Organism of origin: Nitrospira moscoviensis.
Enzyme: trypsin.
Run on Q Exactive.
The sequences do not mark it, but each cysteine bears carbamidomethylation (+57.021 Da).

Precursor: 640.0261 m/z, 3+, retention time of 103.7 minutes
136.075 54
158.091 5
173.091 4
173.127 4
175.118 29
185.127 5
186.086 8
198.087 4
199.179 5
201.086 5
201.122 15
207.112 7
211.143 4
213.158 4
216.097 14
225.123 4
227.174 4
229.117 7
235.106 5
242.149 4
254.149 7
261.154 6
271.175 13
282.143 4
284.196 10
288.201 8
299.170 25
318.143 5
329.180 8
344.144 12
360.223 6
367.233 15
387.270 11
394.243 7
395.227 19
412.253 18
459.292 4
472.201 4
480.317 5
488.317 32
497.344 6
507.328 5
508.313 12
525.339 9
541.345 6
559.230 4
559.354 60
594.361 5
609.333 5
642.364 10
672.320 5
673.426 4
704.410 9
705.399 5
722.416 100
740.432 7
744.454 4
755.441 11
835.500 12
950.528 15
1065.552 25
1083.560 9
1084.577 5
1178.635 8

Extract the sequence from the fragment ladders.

The uncharged mass of the precursor at m/z 640.0261 (3+) is 1917.056 Da.

Take water plus a proton (19.018) as the start and read the y series from the C-terminus:
y1 175.118: +156.100 = R
y2 288.201: +113.083 = L/I
y3 387.270: +99.069 = V
y4 488.317: +101.047 = T
y5 559.354: +71.037 = A
y6 722.416: +163.062 = Y
y7 835.500: +113.084 = L/I
y8 950.528: +115.028 = D
y9 1065.552: +115.024 = D
y10 1178.635: +113.083 = L/I
Delta (MH+ - last y): 739.43 = a gap of unknown composition

The b-ion series, read from the N-terminus, with a start of 1.007 (one proton):
b2 186.086: +185.079 = a gap consistent with A + N, or G + Q
b3 299.170: +113.084 = L/I
b4 412.253: +113.083 = L/I
b5 525.339: +113.086 = L/I
b7 740.432: +215.093 = a gap consistent with N + T, or Q + S
b? 1083.560: +343.128 = a gap of unknown composition

What the steps support is <gap 185.079>LLL<gap 215.093>LDDLYATVLR; they leave the rest open. Mass does not tell L from I, so L stands for either.

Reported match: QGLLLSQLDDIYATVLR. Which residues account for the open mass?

QG accounts for the 185.079 gap (calc. 185.080).
SQ accounts for the 215.093 gap (calc. 215.091).
Total: 1917.057 Da calculated, 1917.056 Da from the precursor.

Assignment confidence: 0.99
Interpreted peaks:
ion	m/z
imm. Y	136.075
a2	158.091
int AT	173.091
int LS-CO	173.127
y1	175.118
b2	186.086
int SQ-H2O	198.087
int LL-CO	199.179
int LS	201.122
int YA-CO	207.112
int VL	213.158
int SQ	216.097
int LL	227.174
int LD	229.117
int YA	235.106
int QL	242.149
a3	271.175
b3-NH3	282.143
int GLL	284.196
y2	288.201
b3	299.170
int LSQ	329.180
int LDD	344.144
y3	387.270
b4-H2O	394.243
b4-NH3	395.227
b4	412.253
int QLDD	472.201
y4	488.317
a5	497.344
b5-H2O	507.328
b5-NH3	508.313
b5	525.339
y5-H2O	541.345
y5	559.354
b6-H2O	594.361
y6-H2O	704.410
y6	722.416
b7	740.432
y7	835.500
y8	950.528
y9	1065.552
b10	1083.560
y10	1178.635